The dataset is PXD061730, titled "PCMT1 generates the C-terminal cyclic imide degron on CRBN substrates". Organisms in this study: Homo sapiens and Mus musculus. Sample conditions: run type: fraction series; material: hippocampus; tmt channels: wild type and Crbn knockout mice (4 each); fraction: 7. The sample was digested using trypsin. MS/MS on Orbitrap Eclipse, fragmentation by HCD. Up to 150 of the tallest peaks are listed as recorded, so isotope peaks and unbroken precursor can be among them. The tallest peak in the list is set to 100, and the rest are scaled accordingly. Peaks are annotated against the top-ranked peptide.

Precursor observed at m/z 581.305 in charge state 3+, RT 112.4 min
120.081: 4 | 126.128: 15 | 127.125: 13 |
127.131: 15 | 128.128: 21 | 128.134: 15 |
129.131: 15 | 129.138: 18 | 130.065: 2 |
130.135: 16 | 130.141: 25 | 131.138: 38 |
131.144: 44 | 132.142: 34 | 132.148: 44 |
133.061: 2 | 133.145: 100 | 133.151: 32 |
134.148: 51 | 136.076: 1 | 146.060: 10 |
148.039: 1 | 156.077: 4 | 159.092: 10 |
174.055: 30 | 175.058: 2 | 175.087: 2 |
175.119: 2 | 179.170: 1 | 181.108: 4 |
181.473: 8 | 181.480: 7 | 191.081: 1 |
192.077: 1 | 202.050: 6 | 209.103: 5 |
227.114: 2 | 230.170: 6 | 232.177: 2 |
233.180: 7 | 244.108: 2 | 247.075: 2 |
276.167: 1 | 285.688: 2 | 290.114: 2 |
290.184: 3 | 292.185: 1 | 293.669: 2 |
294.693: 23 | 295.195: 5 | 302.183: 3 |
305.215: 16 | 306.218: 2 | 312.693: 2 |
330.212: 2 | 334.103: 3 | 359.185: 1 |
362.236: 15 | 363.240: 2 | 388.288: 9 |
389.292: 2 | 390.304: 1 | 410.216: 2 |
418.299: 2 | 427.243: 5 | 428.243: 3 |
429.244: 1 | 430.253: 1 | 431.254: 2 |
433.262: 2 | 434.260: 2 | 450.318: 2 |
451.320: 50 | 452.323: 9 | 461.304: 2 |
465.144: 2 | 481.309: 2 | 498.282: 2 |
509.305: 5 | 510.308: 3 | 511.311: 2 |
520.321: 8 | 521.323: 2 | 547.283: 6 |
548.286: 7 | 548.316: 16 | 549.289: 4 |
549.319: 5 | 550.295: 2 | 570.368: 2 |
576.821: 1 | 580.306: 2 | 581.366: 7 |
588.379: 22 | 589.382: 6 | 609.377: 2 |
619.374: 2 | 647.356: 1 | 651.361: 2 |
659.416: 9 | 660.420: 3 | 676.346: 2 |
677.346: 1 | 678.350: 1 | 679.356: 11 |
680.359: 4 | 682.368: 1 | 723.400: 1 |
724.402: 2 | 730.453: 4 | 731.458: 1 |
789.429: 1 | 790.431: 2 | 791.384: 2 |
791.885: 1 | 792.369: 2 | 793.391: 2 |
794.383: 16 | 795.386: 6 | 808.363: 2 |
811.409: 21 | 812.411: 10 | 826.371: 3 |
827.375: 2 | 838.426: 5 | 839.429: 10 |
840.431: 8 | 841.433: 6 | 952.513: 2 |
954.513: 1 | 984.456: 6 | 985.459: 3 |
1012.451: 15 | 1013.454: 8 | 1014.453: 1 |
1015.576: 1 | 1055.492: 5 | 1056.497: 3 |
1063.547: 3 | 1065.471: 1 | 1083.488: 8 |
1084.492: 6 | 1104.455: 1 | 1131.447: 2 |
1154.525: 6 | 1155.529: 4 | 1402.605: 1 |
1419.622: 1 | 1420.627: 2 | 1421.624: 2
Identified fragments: 451.320 y1 +K[TMTpro], 588.379 y2 +H, 294.693 y2²⁺, 659.416 y3 +A, 330.212 y3²⁺, 730.453 y4 +A, 1063.547 y6 +DW[Dioxidation], 362.236 b1 +[TMTpro]-G, 548.316 b2 +W, 679.356 b3 +M, 794.383 b4 +D, 1012.451 b5 +W[Dioxidation], 1083.488 b6 +A, 1154.525 b7 +A, 570.368 y2-H2O, 1065.471 b6-H2O, 520.321 a2, 651.361 a3, 984.456 a5, 1055.492 a6, 181.108 internal AH-CO, 209.103 internal AH, 247.075 internal MD, 290.114 internal W[Dioxidation]A, 334.103 internal DW[Dioxidation], 465.144 internal MDW[Dioxidation], 159.092 immonium W, 305.215 whole tag, 126.128 reporter ion, 127.125 reporter ion, 127.131 reporter ion, 128.128 reporter ion, 128.134 reporter ion, 129.131 reporter ion, 129.138 reporter ion, 130.135 reporter ion, 130.141 reporter ion, 131.138 reporter ion, 131.144 reporter ion, 132.142 reporter ion, 132.148 reporter ion, 133.145 reporter ion, 133.151 reporter ion, 134.148 reporter ion, 295.195 y2²⁺ 13C, 306.218 whole tag 13C, 363.240 b1 13C, 452.323 y1 13C, 521.323 a2 13C, 549.319 b2 13C, 589.382 y2 13C, 660.420 y3 13C, 680.359 b3 13C, 731.458 y4 13C, 795.386 b4 13C, 985.459 a5 13C, 1013.454 b5 13C, 1014.453 b5 13C2, 1056.497 a6 13C, 1084.492 b6 13C, 1155.529 b7 13C
Proposed peptide: [TMTpro]-GWMDW[Dioxidation]AAHK[TMTpro]
Match confidence: 0.85
Modified residues: a TMTpro tag on the N-terminus, dioxidation on W5 and a TMTpro tag on K9; Formula: C67[13C]14H118N16[15N]4O20S; Intensity explained: 73%; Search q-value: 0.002; Measured neutral mass: 1740.893 Da; Order taken from the database: none